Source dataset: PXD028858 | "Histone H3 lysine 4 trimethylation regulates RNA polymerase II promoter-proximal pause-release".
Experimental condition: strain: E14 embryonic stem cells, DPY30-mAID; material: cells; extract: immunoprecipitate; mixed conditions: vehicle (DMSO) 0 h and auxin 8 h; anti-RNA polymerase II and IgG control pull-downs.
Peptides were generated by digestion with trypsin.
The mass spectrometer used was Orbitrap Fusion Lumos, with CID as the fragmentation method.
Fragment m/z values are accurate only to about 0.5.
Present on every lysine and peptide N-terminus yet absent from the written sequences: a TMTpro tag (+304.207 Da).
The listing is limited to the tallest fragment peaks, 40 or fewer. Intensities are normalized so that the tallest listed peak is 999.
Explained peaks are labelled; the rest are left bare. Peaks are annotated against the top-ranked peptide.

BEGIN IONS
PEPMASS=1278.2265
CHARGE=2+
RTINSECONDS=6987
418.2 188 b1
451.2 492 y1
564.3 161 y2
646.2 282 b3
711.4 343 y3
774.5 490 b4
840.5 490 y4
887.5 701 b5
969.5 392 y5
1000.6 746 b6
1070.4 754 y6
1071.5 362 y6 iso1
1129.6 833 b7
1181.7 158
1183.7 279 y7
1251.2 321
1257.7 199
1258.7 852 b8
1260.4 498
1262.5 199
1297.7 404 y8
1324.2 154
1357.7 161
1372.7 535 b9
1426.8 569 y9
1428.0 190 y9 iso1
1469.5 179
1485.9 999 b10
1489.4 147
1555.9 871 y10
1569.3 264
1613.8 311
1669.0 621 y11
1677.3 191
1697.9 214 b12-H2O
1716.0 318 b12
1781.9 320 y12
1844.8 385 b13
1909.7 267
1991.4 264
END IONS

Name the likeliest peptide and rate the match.
IVEQLLEENITEEFLK, 99%

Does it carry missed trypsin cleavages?
None.

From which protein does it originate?
Putative RNA polymerase II subunit B1 CTD phosphatase Rpap2 (Rpap2, Q8VC34), residues 61 to 76.